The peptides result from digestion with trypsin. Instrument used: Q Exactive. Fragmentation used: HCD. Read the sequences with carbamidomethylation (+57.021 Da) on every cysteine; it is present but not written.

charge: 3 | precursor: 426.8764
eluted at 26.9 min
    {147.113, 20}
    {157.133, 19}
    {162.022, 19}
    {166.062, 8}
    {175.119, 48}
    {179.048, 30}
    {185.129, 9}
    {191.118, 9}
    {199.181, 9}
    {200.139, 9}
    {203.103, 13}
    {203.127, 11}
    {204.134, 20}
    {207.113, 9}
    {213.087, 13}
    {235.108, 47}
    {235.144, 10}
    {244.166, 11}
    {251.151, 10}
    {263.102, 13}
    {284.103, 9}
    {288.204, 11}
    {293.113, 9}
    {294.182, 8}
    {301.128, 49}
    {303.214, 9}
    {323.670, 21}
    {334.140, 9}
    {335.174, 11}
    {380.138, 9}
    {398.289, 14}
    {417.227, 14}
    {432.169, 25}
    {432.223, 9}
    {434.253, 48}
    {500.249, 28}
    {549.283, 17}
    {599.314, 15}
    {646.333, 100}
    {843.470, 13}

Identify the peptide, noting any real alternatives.
IADFADPDMKR
Reliability: near certain

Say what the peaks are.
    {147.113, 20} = ?
    {157.133, 19} = a2+
    {162.022, 19} = ?
    {166.062, 8} = ?
    {175.119, 48} = y1+
    {179.048, 30} = ?
    {185.129, 9} = b2+
    {191.118, 9} = ?
    {199.181, 9} = ?
    {200.139, 9} = ?
    {203.103, 13} = ?
    {203.127, 11} = ?
    {204.134, 20} = ?
    {207.113, 9} = ?
    {213.087, 13} = int. DP
    {235.108, 47} = int. DF-CO
    {235.144, 10} = ?
    {244.166, 11} = ?
    {251.151, 10} = ?
    {263.102, 13} = int. DF
    {284.103, 9} = ?
    {288.204, 11} = ?
    {293.113, 9} = ?
    {294.182, 8} = ?
    {301.128, 49} = ?
    {303.214, 9} = y2+
    {323.670, 21} = y5++
    {334.140, 9} = int. ADF
    {335.174, 11} = ?
    {380.138, 9} = ?
    {398.289, 14} = ?
    {417.227, 14} = y3-NH3+
    {432.169, 25} = ?
    {432.223, 9} = ?
    {434.253, 48} = y3+
    {500.249, 28} = b5-H2O+
    {549.283, 17} = y4+
    {599.314, 15} = ?
    {646.333, 100} = y5+
    {843.470, 13} = ?

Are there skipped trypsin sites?
n = 1; after K10.

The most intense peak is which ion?
The signal at m/z 646.333 corresponds to y5+, namely the last 5 residues (PDMKR), charge 1+.